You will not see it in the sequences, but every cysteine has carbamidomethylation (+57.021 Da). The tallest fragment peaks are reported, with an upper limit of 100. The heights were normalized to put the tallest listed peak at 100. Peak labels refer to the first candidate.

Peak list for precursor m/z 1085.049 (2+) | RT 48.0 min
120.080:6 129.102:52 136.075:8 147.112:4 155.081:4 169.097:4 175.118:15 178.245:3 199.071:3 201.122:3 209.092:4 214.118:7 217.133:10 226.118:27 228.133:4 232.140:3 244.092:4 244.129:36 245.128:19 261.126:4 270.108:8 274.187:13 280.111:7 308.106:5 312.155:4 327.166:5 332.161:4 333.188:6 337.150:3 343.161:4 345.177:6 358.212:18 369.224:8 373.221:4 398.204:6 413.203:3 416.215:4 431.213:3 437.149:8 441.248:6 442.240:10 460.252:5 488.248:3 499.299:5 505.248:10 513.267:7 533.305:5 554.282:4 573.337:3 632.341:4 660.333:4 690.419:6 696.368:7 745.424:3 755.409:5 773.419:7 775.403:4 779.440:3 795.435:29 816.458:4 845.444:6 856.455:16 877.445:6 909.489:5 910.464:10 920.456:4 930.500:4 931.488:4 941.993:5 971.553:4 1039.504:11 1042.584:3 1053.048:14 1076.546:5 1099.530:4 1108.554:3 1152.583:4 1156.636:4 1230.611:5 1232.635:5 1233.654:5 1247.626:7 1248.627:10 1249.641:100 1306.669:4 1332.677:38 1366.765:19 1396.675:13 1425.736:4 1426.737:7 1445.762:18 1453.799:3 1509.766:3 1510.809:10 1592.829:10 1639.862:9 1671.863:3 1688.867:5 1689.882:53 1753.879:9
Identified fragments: no assignments
Putative IDs: no reliable match
Neutral mass: 2168.083 Da

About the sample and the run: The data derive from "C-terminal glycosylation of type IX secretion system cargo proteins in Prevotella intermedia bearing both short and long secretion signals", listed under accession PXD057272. Biological source: Prevotella intermedia ATCC 25611 = DSM 20706. Sample conditions: strain: ATCC 25611; medium: brain-heart infusion and tryptic soy broth with hemin, vitamin K and cysteine; time: 24 h growth. Peptides were generated by digestion with trypsin. Instrument used: Orbitrap Fusion Lumos.